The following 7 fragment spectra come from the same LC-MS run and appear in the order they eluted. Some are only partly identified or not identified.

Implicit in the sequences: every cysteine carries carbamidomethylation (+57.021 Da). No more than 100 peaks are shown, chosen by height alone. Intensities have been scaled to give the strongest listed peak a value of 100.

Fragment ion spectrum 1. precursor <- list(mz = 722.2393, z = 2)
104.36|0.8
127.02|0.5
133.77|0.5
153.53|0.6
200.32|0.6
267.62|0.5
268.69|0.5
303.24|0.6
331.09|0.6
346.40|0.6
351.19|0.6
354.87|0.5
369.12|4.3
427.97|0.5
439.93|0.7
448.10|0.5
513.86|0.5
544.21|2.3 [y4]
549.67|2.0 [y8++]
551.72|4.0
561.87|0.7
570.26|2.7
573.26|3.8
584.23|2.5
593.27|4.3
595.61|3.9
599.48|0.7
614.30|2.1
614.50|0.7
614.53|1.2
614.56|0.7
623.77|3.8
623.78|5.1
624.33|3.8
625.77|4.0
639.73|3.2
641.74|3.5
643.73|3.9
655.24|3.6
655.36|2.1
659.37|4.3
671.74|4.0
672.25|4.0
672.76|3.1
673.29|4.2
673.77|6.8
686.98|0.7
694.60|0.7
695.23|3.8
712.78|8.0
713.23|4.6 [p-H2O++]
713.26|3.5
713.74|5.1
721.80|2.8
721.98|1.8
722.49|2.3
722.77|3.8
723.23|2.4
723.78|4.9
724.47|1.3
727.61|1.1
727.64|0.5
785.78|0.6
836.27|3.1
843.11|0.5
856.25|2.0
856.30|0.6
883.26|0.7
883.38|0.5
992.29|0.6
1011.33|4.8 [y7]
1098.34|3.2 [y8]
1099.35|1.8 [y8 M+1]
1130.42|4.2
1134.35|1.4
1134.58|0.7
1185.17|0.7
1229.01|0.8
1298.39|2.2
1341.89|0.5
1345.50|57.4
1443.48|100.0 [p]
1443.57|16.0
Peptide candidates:
#1 SEESSHY(ph)S(ph)TEK, 45%
#2 SEESSHY(ph)ST(ph)EK, 15%
#3 SEESS(ph)HYS(ph)TEK, 10%
#4 SEESS(ph)HY(ph)STEK, 5%

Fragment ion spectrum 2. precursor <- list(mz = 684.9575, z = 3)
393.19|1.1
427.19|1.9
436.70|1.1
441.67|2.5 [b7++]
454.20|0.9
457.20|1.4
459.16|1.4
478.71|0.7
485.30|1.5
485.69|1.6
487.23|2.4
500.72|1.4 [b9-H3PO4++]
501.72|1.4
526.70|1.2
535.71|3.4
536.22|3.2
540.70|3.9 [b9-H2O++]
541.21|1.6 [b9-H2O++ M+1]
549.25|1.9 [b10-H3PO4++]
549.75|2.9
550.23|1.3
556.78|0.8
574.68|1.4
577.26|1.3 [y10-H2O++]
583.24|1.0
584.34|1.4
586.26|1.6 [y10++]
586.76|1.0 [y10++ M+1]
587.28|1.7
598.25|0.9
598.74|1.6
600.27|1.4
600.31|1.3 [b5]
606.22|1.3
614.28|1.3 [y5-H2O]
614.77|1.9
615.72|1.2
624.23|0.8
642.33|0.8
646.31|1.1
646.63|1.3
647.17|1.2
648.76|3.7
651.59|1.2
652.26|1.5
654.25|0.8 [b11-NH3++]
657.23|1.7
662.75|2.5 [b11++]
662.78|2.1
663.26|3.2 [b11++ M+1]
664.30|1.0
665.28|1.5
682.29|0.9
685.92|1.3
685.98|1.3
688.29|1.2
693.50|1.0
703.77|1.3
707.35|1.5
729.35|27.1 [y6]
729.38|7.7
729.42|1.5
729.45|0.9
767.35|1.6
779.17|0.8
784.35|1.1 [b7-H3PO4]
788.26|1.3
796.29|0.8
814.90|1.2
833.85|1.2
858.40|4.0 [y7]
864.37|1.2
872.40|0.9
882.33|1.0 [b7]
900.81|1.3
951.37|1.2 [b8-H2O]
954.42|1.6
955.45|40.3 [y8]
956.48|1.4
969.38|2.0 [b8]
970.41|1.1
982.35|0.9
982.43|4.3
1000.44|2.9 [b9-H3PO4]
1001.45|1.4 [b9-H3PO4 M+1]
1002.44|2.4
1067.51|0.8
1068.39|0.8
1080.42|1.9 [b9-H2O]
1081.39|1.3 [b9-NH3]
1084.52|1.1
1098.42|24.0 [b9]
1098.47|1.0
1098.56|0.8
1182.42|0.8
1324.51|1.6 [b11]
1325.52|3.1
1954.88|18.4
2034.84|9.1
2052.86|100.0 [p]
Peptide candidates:
#1 RKAEDS(ph)DSEPEPEDNVR, 90%

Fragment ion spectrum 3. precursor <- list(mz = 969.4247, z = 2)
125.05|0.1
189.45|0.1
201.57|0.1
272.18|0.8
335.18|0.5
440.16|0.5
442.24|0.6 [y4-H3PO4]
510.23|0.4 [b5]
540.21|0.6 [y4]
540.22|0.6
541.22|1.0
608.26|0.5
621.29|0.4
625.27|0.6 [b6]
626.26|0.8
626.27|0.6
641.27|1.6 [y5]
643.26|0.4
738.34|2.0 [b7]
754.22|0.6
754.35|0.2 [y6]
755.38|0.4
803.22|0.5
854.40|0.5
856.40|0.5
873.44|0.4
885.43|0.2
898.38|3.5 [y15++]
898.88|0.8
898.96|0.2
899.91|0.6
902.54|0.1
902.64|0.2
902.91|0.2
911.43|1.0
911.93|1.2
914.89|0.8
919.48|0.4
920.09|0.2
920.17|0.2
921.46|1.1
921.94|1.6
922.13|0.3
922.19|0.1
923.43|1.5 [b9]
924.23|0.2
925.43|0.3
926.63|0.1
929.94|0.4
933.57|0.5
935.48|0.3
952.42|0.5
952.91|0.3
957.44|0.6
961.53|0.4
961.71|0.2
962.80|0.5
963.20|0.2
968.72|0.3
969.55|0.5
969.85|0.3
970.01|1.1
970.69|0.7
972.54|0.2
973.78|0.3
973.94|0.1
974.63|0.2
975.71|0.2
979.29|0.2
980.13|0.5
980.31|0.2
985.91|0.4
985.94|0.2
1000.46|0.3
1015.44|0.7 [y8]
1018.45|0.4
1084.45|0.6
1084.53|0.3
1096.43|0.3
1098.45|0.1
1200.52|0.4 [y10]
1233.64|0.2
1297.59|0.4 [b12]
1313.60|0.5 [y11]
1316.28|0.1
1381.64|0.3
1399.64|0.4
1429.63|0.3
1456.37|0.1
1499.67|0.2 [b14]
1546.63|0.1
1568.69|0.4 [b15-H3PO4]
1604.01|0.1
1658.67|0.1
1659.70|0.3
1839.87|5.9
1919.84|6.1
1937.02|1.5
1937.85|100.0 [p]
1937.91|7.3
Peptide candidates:
#1 AAHTEDINACTLTTS(ph)PR, 70%
#2 AAHTEDINACTLT(ph)TSPR, 10%
#3 AAHTEDINACTLTT(ph)SPR, 10%

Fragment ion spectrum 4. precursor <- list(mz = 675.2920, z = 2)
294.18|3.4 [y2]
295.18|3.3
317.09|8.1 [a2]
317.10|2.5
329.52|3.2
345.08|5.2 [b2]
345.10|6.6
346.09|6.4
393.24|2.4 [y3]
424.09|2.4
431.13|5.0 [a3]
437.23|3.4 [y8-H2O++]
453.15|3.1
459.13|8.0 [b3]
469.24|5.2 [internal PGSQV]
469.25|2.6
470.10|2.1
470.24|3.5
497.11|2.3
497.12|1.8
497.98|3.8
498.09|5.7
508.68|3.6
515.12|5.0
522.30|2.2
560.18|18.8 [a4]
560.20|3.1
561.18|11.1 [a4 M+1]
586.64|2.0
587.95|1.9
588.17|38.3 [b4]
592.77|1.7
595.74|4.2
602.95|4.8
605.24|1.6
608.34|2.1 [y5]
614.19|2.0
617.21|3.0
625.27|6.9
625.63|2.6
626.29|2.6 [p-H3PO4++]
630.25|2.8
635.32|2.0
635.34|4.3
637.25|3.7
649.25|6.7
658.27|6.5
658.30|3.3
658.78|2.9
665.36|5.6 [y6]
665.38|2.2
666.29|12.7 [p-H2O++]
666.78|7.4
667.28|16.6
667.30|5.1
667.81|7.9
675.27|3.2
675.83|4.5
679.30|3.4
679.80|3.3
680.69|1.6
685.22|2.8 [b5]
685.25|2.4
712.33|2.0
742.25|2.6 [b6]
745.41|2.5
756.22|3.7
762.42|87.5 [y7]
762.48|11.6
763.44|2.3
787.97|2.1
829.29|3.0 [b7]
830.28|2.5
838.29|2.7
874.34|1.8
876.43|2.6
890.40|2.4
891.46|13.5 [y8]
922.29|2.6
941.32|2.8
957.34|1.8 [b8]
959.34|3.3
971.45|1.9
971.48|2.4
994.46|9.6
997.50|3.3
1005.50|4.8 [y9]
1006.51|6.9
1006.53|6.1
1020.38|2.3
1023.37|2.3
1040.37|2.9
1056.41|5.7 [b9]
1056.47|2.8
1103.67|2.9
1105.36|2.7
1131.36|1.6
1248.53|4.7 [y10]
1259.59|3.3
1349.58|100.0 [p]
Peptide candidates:
#1 TY(ph)NEPGSQVFK, 99%

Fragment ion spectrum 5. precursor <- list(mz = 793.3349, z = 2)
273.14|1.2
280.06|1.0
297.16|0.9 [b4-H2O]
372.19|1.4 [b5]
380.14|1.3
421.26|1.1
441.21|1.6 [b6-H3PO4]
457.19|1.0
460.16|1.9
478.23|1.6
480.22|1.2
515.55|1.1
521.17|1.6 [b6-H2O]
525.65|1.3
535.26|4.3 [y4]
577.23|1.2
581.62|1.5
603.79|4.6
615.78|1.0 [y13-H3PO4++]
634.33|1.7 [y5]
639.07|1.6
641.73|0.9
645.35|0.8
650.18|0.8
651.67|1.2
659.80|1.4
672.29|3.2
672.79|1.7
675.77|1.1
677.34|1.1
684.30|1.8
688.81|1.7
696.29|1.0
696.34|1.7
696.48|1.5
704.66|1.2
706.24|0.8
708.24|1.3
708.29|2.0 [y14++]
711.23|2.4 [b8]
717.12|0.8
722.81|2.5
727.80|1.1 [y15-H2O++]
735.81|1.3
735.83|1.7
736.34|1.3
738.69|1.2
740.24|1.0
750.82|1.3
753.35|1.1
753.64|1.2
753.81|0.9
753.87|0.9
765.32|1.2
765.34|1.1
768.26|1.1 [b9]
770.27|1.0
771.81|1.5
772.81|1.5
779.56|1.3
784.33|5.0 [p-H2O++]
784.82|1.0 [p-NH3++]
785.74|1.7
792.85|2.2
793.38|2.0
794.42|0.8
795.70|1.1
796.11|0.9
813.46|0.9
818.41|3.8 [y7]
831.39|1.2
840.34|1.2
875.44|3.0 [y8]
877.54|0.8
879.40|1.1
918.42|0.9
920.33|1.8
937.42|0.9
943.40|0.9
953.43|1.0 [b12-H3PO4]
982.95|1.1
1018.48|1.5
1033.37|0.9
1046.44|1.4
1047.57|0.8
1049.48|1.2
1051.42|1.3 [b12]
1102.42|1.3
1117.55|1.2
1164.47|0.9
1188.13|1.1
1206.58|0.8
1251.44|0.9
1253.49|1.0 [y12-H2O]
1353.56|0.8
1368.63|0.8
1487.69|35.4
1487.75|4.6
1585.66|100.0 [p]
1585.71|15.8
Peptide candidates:
#1 LGSGGS(ph)GDGPSVSWSR, 90%

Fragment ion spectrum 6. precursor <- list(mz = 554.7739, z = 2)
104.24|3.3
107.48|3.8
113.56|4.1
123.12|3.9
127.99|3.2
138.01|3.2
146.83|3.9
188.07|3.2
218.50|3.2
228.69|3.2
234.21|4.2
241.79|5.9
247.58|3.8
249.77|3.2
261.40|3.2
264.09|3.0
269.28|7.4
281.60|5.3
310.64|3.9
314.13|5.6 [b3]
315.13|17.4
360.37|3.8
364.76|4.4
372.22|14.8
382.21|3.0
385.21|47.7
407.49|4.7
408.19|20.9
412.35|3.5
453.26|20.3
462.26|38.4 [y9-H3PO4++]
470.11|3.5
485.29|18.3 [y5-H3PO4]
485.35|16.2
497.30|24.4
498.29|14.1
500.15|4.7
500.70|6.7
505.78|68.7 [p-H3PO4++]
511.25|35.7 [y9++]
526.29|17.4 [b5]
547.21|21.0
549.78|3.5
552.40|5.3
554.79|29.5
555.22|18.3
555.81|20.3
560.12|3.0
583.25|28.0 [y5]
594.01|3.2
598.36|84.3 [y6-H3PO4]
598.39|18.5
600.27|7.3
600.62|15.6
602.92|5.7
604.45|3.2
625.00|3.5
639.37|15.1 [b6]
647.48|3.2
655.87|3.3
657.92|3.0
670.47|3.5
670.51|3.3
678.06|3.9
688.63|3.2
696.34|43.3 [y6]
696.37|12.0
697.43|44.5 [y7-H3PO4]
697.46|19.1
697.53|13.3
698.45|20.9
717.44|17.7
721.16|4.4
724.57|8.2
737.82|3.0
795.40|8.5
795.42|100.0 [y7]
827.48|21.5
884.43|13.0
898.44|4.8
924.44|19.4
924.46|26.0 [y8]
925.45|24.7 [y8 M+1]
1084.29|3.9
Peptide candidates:
#1 SPEVLLGS(ph)AR, 99%

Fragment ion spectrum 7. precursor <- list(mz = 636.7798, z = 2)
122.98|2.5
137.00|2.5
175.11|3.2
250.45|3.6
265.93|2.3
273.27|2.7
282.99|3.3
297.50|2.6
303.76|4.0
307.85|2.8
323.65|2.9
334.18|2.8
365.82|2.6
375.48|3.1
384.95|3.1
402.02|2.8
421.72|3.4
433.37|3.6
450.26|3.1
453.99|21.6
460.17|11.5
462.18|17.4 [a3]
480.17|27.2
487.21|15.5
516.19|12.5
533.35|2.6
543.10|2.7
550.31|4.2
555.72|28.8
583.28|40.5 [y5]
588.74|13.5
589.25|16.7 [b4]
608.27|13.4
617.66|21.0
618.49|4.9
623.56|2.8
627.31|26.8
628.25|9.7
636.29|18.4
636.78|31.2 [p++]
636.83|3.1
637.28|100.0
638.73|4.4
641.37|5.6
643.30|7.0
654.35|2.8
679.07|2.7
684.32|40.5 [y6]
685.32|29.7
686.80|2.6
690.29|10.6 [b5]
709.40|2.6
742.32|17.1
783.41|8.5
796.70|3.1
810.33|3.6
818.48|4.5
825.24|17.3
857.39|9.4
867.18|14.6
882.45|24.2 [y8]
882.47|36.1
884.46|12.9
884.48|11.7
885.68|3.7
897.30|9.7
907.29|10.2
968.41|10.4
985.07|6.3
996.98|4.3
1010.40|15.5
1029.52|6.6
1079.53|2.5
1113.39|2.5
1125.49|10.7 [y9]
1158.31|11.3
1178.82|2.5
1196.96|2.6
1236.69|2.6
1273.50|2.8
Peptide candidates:
#1 FY(ph)VVTYTGDK, 90%

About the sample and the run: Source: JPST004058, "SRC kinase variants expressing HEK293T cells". The sample originates from Homo sapiens. Conditions of this sample: strain: HEK293T; material: cell lysate; extract: TiO2 phosphopeptide enrichment. Proteolytic enzyme: trypsin.